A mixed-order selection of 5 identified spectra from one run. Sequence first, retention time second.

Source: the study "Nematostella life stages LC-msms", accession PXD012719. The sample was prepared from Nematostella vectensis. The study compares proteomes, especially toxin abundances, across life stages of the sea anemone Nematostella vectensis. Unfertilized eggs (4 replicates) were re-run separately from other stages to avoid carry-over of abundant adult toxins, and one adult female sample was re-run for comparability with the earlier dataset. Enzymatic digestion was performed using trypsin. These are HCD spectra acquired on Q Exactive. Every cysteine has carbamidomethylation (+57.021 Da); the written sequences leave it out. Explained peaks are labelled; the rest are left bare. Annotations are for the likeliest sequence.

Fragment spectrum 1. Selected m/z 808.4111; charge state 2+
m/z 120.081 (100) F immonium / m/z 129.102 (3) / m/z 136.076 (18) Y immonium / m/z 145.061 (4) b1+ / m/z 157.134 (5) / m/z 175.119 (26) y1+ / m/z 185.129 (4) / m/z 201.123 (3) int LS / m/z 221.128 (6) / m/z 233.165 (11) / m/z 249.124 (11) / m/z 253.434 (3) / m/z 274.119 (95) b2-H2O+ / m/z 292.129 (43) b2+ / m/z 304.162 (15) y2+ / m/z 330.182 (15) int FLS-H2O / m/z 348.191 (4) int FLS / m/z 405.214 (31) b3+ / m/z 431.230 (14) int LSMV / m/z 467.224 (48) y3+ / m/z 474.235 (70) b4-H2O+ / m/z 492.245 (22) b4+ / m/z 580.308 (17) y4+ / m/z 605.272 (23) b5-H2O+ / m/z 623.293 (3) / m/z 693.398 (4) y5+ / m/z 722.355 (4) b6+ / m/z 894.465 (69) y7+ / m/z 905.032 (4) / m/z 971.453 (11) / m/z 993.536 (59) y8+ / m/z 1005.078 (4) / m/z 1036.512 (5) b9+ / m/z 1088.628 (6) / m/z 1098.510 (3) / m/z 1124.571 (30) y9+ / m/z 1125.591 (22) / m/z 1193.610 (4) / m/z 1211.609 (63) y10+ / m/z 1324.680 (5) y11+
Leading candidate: [+43.0058]-TFLSMVSNLLYER [90%]
RT (min): 175.7

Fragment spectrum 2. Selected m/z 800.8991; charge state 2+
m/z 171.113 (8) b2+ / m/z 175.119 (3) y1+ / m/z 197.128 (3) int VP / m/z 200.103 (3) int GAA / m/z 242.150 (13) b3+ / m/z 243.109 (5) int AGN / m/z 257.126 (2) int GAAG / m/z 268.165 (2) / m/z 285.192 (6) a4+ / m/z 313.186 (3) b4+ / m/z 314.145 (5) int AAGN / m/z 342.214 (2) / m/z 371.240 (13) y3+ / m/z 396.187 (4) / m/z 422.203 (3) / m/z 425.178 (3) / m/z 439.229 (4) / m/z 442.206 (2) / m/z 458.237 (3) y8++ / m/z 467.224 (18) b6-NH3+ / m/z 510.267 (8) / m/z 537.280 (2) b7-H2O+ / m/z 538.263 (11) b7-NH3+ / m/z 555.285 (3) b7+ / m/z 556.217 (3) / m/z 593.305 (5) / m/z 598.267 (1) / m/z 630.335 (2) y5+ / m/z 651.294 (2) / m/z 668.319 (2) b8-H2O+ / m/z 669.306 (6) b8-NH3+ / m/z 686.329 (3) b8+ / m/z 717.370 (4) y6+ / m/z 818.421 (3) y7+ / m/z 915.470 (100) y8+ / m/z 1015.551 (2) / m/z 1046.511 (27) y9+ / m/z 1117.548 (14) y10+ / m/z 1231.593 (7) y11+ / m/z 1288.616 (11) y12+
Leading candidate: LGAAGNAMPTSCVPVR [99%]
RT (min): 69.1

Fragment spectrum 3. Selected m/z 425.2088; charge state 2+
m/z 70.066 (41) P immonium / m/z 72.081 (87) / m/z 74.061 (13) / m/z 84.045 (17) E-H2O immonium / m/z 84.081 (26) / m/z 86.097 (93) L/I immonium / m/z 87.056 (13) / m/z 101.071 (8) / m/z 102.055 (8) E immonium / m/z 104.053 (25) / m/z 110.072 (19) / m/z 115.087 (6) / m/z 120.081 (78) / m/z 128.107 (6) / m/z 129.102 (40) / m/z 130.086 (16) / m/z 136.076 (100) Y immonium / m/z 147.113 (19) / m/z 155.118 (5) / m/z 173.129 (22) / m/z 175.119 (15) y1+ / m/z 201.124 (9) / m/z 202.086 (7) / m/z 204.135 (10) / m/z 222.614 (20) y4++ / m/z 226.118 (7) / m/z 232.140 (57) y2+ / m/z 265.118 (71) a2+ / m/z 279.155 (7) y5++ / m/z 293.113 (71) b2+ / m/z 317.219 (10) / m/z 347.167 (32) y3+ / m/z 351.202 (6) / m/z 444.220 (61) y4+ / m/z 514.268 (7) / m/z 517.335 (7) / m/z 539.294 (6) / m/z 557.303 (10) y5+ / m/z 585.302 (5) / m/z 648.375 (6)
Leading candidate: YELPN[+0.9840]GR [99%]
RT (min): 55.6

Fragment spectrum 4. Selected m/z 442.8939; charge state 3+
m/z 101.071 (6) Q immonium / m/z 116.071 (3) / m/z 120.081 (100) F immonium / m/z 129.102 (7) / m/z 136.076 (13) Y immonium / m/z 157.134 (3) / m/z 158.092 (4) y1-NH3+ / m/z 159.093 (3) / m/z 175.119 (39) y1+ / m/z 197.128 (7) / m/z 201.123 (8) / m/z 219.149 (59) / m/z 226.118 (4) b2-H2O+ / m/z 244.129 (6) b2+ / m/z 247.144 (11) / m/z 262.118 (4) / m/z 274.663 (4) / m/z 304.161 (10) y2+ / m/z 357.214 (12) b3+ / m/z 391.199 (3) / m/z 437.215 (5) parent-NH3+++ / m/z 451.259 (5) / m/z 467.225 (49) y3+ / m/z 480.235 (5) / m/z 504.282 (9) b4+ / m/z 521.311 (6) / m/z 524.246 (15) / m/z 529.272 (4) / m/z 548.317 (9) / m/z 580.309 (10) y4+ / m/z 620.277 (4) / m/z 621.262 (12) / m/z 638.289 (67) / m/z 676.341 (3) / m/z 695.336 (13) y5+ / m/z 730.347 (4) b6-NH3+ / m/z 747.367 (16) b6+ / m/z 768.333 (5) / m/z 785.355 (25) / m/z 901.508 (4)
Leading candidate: KDIFQDIYER [99%]
RT (min): 80.6

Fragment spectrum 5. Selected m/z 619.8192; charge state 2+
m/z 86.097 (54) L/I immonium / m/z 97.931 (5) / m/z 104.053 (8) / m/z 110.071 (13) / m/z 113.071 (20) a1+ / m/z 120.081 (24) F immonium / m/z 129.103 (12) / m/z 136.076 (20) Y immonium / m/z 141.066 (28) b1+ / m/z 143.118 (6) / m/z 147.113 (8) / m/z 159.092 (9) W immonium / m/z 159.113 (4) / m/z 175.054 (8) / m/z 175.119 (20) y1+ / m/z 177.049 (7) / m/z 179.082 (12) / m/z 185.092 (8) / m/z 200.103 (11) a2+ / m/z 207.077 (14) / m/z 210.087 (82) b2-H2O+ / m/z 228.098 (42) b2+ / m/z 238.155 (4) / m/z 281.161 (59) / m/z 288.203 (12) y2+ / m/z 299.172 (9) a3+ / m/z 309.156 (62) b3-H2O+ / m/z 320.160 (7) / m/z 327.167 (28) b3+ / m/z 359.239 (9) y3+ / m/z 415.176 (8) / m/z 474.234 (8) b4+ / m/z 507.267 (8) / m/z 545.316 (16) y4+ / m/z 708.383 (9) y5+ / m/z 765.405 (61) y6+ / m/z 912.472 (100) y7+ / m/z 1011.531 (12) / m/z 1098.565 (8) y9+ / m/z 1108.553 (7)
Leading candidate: [+43.0058]-PSVFGYWAIR [85%]
RT (min): 142.1